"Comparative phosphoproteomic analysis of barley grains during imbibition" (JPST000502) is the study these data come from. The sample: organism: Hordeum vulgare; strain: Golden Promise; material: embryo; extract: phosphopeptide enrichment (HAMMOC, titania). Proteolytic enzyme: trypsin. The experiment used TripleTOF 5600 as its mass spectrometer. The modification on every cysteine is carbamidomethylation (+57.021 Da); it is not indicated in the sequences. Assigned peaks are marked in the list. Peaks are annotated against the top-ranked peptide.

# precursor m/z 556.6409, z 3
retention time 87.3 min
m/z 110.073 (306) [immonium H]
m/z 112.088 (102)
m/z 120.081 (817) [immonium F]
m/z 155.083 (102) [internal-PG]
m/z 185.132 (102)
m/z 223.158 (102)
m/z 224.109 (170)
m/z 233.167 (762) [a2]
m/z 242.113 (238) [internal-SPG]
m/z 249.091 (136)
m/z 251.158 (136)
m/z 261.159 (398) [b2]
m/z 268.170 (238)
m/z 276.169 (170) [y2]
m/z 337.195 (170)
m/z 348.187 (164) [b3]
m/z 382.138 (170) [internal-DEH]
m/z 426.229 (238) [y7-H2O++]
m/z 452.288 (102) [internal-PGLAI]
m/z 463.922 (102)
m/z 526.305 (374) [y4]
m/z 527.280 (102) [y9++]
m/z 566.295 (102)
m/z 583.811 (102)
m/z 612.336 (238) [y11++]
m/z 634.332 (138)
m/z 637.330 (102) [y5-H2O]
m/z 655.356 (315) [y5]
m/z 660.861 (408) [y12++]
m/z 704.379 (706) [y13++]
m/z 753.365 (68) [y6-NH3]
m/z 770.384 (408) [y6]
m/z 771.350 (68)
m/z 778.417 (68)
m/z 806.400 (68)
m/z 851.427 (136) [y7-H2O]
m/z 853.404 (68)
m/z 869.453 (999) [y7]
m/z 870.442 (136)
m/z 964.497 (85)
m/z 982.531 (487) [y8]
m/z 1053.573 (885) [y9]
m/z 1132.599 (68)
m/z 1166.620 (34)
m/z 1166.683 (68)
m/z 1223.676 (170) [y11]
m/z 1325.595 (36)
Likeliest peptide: LFSPGLAIVDEHLTR (confidence 99%)
Molecular formula: C76H122N20O22; Calculated mass: 1666.9043 Da; Bonds covered: 10 of 14; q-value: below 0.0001; Order taken from the database: L1-F2, G5-L6, H12-L13, T14-R15